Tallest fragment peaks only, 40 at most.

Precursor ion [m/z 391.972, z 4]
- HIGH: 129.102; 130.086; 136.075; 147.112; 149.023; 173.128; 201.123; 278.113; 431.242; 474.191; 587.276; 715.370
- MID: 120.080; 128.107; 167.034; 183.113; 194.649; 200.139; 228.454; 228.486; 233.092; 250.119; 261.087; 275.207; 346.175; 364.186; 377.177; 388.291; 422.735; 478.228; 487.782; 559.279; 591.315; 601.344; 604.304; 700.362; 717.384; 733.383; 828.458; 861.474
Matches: {"TVYNLLSDRDLKK": "99%"}
Modifications: none; Monoisotopic mass: 1563.8621 Da; Protein: E3 ubiquitin-protein ligase RAD18 (RAD18, Q9NS91); Position in protein: 246-258; Neutral mass: 1563.859 Da
What each peak is: 129.102 -> y1-18; 130.086 -> y1-17; 136.075 -> immonium Y; 147.112 -> y1; 173.128 -> a2; 183.113 -> b2-18; 194.649 -> y3^2; 201.123 -> b2; 250.119 -> int(YN-28); 275.207 -> y2; 278.113 -> int(YN); 346.175 -> b3-18; 364.186 -> b3; 388.291 -> y3; 431.242 -> y7^2; 474.191 -> int(SDRD); 478.228 -> b4; 487.782 -> y8^2; 591.315 -> b5; 601.344 -> y10^2; 861.474 -> y7

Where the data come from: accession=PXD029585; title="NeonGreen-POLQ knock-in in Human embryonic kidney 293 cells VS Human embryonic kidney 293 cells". The sample analysed here came from Homo sapiens. Sample details: strain: HEK-293T; material: nuclear extract; extract: mNeonGreen-Trap immunoprecipitation. Cleavage enzyme: trypsin. Fragment spectra were generated by HCD and measured on Orbitrap Exploris 480.